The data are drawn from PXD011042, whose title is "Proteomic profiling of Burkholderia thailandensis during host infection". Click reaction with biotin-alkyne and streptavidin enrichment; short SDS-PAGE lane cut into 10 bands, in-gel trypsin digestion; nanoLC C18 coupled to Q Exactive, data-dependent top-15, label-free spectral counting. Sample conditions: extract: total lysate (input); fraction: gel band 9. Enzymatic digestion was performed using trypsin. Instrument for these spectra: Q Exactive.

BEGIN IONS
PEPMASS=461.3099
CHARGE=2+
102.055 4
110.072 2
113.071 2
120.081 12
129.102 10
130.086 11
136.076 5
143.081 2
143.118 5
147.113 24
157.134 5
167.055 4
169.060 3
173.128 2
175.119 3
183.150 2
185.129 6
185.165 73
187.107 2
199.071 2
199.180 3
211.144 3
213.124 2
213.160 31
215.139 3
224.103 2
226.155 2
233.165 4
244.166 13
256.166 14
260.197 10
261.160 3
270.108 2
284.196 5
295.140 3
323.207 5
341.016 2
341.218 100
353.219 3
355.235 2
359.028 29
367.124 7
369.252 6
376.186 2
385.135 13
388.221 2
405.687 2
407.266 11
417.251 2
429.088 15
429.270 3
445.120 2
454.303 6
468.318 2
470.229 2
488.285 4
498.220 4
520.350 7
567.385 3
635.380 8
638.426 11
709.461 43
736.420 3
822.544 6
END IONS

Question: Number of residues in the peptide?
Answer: Peptide length = 9 residues.

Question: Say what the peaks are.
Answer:
147.113 y1 +K
244.166 y2 +P
341.218 y3 +P
454.303 y4 +L
567.385 y5 +L
638.426 y6 +A
709.461 y7 +A
822.544 y8 +L
213.160 b2 +VL
284.196 b3 +A
355.235 b4 +A
468.318 b5 +L
129.102 y1-H2O
130.086 y1-NH3
226.155 y2-H2O
323.207 y3-H2O
185.165 a2
143.081 AA internal
157.134 LA-CO internal
183.150 LP-CO internal
185.129 LA internal
211.144 LP internal
256.166 LAA internal
369.252 LAAL internal

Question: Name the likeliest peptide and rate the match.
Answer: VLAALLPPK, probability 99%

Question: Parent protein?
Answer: Peptidase M50 family protein (C7S16_1301, A0AAW9D1R2, Burkholderia thailandensis), residues 145 to 153.

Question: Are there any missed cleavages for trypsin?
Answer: Missed sites: 0.